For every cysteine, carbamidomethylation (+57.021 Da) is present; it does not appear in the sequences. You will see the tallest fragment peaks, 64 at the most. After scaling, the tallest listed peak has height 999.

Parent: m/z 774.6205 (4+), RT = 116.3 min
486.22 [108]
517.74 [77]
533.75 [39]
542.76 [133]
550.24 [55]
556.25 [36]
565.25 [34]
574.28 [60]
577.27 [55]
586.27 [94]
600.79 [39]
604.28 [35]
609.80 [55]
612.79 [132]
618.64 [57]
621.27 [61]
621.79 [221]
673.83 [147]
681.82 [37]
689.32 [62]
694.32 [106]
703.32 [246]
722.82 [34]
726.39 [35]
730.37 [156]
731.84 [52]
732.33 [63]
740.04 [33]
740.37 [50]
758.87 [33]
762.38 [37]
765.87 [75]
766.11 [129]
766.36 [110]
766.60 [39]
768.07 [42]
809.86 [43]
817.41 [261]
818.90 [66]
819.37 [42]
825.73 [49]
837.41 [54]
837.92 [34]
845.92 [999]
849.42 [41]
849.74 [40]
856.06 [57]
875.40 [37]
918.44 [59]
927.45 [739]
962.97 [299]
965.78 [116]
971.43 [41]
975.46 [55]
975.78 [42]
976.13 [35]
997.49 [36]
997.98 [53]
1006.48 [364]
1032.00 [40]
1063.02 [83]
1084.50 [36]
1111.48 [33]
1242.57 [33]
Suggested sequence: (carb)-KHEALM(ox)SDLSAYGSSIQALREQAQSCR
Chance of being right: 55%
Alternatives: K(carb)HEALM(ox)SDLSAYGSSIQALREQAQSCR [25%]
These differ only in where the modification sits.
Neutral mass: 3094.453 Da
Ions assigned for the leading candidate:
845.92: y15²⁺
927.45: y16²⁺
1006.48: y18²⁺
962.97: y17²⁺
817.41: y14²⁺
703.32: b12²⁺
621.79: b11²⁺
730.37: y12²⁺
673.83: y11²⁺
542.76: b9²⁺
612.79: b11-H2O²⁺
486.22: b8²⁺
694.32: b12-H2O²⁺
586.27: b10²⁺
1063.02: y19²⁺
517.74: y8²⁺
621.27: y5
574.28: y9²⁺
918.44: y16-H2O²⁺
618.64: y16³⁺
975.46: y26³⁺
550.24: y4
577.27: b10-H2O²⁺
609.80: y10²⁺
837.41: y15-NH3²⁺
997.98: y18-NH3²⁺
731.84: b13²⁺
825.73: b22³⁺
809.86: b15-H2O²⁺
849.42: b23³⁺
971.43: b8
533.75: b9-H2O²⁺
600.79: y10-H2O²⁺
875.40: b16²⁺
997.49: y18-H2O²⁺
722.82: b13-H2O²⁺
1242.57: b11
740.04: b20³⁺

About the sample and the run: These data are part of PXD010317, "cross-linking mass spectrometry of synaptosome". Species sampled: Mus musculus. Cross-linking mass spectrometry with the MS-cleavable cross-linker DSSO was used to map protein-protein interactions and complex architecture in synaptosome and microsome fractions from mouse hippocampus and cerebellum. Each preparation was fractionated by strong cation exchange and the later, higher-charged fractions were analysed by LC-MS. Conditions of this sample: run type: fraction series; strain: C57BL/6; material: hippocampus; extract: synaptosome fraction; treatment: DSSO cross-linking; fraction: SCX fraction 18. Protease used: trypsin. The peptide ions were fragmented by CID; the mass spectrometer was LTQ Orbitrap Elite.